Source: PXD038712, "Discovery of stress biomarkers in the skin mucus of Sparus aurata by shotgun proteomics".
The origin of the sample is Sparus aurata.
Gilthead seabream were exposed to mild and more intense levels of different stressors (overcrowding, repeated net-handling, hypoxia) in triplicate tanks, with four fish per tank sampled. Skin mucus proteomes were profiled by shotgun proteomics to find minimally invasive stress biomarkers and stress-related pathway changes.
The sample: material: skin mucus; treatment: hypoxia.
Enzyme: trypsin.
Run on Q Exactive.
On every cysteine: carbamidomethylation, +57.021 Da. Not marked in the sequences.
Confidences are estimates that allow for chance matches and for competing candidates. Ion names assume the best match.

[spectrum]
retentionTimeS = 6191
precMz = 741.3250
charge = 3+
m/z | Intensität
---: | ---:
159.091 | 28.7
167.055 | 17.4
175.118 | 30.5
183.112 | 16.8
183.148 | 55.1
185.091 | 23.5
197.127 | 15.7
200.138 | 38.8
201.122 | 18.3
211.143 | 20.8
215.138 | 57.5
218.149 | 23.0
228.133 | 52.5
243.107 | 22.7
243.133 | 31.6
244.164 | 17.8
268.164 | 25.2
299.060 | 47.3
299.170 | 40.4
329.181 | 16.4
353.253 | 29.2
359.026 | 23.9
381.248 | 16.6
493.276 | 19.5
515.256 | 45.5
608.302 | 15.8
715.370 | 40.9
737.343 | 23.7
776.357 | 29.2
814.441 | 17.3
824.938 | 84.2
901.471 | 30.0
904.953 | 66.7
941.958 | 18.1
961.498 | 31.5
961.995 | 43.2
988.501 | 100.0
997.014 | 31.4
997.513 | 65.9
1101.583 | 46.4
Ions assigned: 218.149 = y2, 493.276 = y4, 608.302 = y5, 737.343 = y6, 243.133 = b2, 200.138 = y2-H2O, 201.122 = y2-NH3, 329.181 = y3-NH3, 215.138 = a2, 159.091 = immonium W
Peptide: IEWM(ox)ESHQDAELEDFQAK
Confidence in the match: highly likely, 90%
Elemental formula: C96H140N24O35S
Calculated mass: 2220.9634 Da
Explained intensity: 20%
From protein: Endoplasmic reticulum chaperone BIP (HSPA5, A0A671V0X6)
Protein's organism: Sparus aurata
Neutral mass: 2220.953 Da
Order not fixed by the main ion series: I1-E2, W3-L12, F15-Q16, A17-K18